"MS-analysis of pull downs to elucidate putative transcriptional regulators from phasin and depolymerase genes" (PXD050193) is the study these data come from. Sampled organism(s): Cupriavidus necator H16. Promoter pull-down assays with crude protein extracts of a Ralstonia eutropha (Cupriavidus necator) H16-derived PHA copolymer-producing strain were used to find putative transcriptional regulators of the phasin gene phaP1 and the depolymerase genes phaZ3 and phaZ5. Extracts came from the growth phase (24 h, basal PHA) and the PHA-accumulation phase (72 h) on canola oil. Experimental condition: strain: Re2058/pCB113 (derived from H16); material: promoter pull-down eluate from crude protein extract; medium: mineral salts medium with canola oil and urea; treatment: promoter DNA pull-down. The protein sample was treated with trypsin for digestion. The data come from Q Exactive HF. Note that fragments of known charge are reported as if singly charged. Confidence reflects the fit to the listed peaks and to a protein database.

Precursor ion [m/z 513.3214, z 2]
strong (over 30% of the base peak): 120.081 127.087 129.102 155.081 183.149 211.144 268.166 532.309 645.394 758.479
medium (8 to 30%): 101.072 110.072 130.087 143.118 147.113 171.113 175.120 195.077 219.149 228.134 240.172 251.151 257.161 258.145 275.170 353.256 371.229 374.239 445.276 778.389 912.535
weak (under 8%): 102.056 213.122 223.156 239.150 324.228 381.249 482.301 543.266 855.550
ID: LGPLISAVQK - almost certain, 99%
Mods: none; Formula: C47H84N12O13; Precursor error: +0.2 ppm; Share of listed intensity explained: 80%; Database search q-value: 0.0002; Organism: Cupriavidus necator; Stretches of unproven order: L1-G2
Matched peaks:
| m/z | ion |
|---|---|
| 147.113 | y1 |
| 275.170 | y2 |
| 374.239 | y3 |
| 445.276 | y4 |
| 532.309 | y5 |
| 645.394 | y6 |
| 758.479 | y7 |
| 171.113 | b2 |
| 268.166 | b3 |
| 381.249 | b4 |
| 129.102 | y1-H2O |
| 130.087 | y1-NH3 |
| 257.161 | y2-H2O |
| 258.145 | y2-NH3 |
| 371.229 | y7-NH3 2+ |
| 143.118 | a2 |
| 240.172 | a3 |
| 353.256 | a4 |
| 127.087 | internal GP-CO |
| 155.081 | internal GP |
| 183.149 | internal PL-CO |
| 211.144 | internal PL |
| 228.134 | internal VQ |
| 324.228 | internal PLI |
| 101.072 | immonium Q |